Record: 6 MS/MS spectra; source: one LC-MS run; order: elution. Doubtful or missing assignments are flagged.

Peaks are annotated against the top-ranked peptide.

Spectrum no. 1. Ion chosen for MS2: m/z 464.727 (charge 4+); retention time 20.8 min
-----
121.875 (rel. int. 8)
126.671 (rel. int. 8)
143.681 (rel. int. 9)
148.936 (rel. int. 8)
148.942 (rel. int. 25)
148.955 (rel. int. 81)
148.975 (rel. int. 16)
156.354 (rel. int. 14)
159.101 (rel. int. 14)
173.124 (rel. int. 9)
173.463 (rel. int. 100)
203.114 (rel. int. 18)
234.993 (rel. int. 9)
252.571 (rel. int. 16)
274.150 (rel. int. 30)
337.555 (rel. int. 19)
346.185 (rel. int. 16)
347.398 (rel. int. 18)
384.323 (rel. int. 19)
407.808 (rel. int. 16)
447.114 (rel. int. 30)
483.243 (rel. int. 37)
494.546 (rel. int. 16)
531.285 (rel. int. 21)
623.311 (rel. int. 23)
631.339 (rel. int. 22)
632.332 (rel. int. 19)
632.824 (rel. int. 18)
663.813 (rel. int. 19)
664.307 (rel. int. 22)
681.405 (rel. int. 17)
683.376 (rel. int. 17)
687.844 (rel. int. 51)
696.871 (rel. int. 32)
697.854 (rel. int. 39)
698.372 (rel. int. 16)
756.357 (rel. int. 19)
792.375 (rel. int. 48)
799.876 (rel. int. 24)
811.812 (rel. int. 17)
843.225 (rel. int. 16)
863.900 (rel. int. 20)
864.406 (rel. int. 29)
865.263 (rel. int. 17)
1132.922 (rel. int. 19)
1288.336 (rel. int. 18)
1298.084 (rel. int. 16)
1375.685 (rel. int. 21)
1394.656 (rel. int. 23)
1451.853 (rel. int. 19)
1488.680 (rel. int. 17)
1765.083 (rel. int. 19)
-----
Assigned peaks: z3 (346.185); z4 (483.243); z12 2+ (663.813); z15 2+ (792.375); c2 (203.114); c3 (274.150); c6 (531.285); c13 2+ (623.311); c14 2+ (687.844); c15 2+ (756.357); c16 2+ (799.876); c17 2+ (863.900); c17 2+ iso1 (864.406)
Shortlist:
1. QGAGVTRGSEPSTEHSQK, probable, 90%
Modified residues: none; Bond coverage: 8 of 17; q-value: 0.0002

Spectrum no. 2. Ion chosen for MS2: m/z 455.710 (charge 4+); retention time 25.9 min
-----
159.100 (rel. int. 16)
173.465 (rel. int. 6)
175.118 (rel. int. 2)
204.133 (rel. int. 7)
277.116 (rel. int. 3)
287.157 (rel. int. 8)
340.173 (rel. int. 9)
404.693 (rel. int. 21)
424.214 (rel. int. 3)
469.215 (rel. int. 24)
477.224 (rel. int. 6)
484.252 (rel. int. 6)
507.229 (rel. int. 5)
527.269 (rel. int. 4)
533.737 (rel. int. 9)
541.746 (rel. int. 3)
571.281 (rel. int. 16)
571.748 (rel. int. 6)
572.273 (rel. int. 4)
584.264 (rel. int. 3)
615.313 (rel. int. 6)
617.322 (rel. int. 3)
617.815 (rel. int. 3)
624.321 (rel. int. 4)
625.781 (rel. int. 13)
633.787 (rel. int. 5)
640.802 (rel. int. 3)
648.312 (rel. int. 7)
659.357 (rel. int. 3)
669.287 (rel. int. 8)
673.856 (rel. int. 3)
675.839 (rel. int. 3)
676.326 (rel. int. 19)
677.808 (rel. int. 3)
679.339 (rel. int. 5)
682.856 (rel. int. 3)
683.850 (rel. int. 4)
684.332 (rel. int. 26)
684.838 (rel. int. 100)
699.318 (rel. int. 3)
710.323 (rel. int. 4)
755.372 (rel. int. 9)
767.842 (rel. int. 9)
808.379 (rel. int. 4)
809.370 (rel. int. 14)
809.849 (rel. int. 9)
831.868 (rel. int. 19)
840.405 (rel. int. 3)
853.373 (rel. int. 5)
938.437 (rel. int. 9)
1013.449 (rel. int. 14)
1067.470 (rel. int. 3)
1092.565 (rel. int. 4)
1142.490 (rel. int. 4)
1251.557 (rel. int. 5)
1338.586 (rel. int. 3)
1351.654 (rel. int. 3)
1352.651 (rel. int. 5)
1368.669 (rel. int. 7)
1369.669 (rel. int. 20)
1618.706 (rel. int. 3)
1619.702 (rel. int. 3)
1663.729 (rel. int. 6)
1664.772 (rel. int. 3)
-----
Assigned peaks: z5 (679.339); z5 2+ (340.173); z6 (808.379); z6 2+ (404.693); z7 2+ (469.215); z8 2+ (533.737); z9 2+ (584.264); c6 (755.372); c8 (1013.449); c8 2+ (507.229); c9 (1142.490); c9 2+ (571.748); z7+H (938.437); z8+H (1067.470)
Shortlist:
1. HKSM(ox)HTEEEPC(cam)KYK, likely, 75%
2. another sequence or form, unlikely, 25%

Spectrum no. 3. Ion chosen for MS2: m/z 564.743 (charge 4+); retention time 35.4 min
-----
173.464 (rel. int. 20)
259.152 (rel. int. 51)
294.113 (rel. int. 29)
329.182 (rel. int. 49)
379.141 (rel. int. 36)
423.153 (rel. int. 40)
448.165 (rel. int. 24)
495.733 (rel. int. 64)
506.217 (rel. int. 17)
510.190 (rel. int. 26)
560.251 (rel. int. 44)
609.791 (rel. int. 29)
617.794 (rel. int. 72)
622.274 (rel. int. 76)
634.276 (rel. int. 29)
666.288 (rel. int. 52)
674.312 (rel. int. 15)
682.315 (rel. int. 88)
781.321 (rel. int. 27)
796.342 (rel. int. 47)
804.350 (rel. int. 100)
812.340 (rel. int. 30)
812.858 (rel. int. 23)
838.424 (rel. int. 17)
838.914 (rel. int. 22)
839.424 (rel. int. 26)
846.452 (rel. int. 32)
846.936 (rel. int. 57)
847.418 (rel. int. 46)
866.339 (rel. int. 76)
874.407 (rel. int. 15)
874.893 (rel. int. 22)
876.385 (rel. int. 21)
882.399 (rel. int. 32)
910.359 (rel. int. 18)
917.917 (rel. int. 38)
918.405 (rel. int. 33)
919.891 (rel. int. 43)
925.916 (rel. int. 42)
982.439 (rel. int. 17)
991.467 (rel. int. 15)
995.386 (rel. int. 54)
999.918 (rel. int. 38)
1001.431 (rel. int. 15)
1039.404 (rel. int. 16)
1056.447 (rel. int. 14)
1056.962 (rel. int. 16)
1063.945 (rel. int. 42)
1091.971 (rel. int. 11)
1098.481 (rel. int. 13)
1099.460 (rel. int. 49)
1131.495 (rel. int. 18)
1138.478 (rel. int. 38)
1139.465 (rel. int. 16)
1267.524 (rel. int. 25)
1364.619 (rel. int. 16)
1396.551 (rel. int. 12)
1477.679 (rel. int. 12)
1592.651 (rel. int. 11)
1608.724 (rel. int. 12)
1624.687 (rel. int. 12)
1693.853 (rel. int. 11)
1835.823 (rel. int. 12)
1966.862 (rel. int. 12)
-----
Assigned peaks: z2 (259.152); z4 (506.217); z5 (634.276); z8 2+ (495.733); z9 2+ (560.251); z10 2+ (609.791); z11 2+ (674.312); z13 2+ (796.342); z14 2+ (874.407); z15 2+ (917.917); z16 2+ (982.439); c2 (294.113); c3 (423.153); c4 (510.190); c5 (666.288); c6 (781.321); c7 (910.359); c8 (1039.404); c9 (1138.478); c10 (1267.524); c11 (1396.551); c13 2+ (812.340); c14 2+ (876.385); c15 2+ (919.891); c16 2+ (999.918); c17 2+ (1063.945); z8+H (991.467); z15+H (1835.823)
Shortlist:
1. EM(ox)ESRDEEVEEARQSC(cam)QK, confident, 99%
Modified residues: oxidation on M2 and carbamidomethylation on C16; Bond coverage: 15 of 17; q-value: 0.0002

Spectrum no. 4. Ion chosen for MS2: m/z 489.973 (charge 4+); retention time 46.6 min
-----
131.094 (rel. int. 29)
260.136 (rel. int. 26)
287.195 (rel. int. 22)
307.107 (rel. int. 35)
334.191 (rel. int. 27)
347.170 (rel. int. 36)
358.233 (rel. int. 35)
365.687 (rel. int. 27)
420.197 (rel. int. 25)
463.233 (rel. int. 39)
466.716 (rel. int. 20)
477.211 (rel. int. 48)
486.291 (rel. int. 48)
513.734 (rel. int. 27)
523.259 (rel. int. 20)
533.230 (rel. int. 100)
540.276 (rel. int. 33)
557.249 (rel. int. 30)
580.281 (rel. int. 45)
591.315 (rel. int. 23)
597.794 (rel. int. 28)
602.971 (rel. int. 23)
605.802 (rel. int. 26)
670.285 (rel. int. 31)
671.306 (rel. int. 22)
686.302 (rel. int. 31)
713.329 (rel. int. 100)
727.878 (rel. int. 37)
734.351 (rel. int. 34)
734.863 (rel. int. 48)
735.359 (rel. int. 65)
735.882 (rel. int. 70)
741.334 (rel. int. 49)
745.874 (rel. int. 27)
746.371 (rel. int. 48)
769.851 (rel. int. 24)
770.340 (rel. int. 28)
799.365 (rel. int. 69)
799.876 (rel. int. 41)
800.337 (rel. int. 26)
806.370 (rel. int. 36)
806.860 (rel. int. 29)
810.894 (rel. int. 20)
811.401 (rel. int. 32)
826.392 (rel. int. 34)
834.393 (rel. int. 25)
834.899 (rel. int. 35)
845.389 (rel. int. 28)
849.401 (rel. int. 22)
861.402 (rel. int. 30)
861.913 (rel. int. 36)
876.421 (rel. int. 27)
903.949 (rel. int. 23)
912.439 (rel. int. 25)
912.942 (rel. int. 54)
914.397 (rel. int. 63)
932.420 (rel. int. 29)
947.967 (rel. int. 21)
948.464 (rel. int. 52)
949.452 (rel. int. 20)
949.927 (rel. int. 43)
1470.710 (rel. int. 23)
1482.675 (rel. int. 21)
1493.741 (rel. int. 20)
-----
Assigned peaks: z1 (131.094); z2 (260.136); z3 (347.170); z5 (533.230); z6 (670.285); z9 2+ (513.734); z10 2+ (557.249); z13 2+ (741.334); z14 2+ (769.851); z15 2+ (826.392); c2 (307.107); c3 (420.197); c4 (477.211); c6 2+ (365.687); c7 (845.389); c8 (932.420); c8 2+ (466.716); c9 2+ (523.259); c10 2+ (580.281); c12 2+ (713.329); c14 2+ (806.370); c16 2+ (914.397); z7+H (800.337); z13+H (1482.675)
Shortlist:
1. EC(cam)LGRPDSLNEHEGSEK, confident, 99%
Modified residues: carbamidomethylation on C2; Bond coverage: 13 of 16; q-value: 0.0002

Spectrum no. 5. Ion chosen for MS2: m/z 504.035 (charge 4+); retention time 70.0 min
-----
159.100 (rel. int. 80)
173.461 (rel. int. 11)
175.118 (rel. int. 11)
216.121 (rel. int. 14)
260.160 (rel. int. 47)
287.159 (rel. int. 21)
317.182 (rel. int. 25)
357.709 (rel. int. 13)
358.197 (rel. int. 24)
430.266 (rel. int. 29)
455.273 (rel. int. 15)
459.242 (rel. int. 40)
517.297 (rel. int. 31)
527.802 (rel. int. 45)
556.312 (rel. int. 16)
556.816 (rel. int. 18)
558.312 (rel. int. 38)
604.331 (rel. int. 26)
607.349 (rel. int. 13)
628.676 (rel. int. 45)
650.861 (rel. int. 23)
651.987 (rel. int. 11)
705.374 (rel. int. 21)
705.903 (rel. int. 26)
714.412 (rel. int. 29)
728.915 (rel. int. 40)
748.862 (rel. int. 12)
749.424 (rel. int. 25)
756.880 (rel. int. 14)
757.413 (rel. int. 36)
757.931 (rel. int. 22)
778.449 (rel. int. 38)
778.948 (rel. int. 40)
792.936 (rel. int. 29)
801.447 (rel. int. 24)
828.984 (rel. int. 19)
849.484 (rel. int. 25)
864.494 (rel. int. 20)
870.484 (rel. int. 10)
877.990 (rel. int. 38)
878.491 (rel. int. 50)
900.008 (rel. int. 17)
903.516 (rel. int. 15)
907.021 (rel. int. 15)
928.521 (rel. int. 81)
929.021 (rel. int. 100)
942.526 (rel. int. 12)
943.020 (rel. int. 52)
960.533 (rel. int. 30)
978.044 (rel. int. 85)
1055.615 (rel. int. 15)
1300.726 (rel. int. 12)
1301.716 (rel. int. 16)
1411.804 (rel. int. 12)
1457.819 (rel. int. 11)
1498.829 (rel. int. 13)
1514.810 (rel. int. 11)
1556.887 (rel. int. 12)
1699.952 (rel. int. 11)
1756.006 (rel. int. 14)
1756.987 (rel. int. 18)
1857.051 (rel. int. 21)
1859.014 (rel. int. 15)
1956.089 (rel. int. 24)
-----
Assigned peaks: y1 (175.118); z1 (159.100); z2 (216.121); z3 (287.159); z4 (358.197); z5 (459.242); z6 (558.312); z7 (714.412); z7 2+ (357.709); z8 (801.447); z10 2+ (527.802); z11 2+ (556.312); z14 2+ (705.903); z15 2+ (749.424); z16 2+ (792.936); z17 2+ (849.484); z18 2+ (877.990); z19 3+ (628.676); c2 (260.160); c3 (317.182); c4 (430.266); c5 (517.297); c6 (604.331); c7 (705.374); c9 (903.516); c10 (960.533); c12 2+ (607.349); c13 (1300.726); c13 2+ (650.861); c14 2+ (728.915); c15 2+ (778.449); c17 2+ (864.494); c18 2+ (900.008); c19 2+ (928.521); z14+H (1411.804); z11 2+ iso1 (556.816); c15 2+ iso1 (778.948); z18 2+ iso1 (878.491); c19 2+ iso1 (929.021)
Shortlist:
1. IEGLSSTVVGRPSRVTAAGR, confident, 99%
Modified residues: none; Bond coverage: 17 of 19; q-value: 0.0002

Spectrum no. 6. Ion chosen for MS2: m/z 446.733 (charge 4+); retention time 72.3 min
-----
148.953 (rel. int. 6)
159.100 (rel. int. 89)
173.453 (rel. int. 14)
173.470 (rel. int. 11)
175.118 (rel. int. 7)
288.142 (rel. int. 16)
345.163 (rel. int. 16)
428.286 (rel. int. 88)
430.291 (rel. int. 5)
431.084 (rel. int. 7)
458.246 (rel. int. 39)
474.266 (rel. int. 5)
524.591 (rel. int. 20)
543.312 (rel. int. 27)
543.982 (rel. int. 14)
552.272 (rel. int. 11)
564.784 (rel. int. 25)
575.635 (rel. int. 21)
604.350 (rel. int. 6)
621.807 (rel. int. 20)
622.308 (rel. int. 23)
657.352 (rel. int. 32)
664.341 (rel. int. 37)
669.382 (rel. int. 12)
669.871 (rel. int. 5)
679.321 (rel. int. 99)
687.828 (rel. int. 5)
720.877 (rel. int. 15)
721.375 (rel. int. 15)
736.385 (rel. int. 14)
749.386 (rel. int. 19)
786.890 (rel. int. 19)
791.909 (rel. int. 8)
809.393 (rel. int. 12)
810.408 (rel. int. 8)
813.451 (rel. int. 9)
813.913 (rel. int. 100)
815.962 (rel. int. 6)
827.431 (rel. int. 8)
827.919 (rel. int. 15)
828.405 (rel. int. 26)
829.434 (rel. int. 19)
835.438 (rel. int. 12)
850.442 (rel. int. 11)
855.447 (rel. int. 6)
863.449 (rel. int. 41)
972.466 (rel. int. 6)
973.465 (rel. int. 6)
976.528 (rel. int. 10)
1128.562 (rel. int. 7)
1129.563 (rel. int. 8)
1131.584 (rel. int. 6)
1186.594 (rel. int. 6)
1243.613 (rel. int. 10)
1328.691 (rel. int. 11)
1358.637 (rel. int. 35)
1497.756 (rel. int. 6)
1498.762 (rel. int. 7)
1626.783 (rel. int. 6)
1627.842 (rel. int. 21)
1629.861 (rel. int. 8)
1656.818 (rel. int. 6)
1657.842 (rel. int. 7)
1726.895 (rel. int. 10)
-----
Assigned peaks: y1 (175.118); y4 (474.266); z1 (159.100); z2 (288.142); z3 (345.163); z4 (458.246); z7 (809.393); z8 (972.466); z9 (1128.562); z9 2+ (564.784); z11 2+ (621.807); z12 2+ (679.321); z15 3+ (552.272); c4 (428.286); c5 (543.312); c7 (657.352); c8 (813.451); c9 (976.528); c12 2+ (664.341); c13 2+ (720.877); c14 (1497.756); c14 2+ (749.386); c15 2+ (813.913); z7+H (810.408); z8+H (973.465); z10+H (1186.594); z11+H (1243.613); z12+H (1358.637); z11 2+ iso1 (622.308); c13 2+ iso1 (721.375); z9 iso1 (1129.563); c14 iso1 (1498.762)
Shortlist:
1. IVPTDGGRYDVHLGER, confident, 99%
Modified residues: none; Bond coverage: 10 of 15; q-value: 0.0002

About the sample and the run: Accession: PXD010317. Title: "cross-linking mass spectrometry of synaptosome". The sample under study is from Mus musculus. The sample: run type: fraction series; strain: C57BL/6; material: hippocampus; extract: synaptosome fraction; treatment: DSSO cross-linking; fraction: SCX fraction 18. Protein digestion was performed with trypsin. Instrument: LTQ Orbitrap Elite (fragmentation by ETD).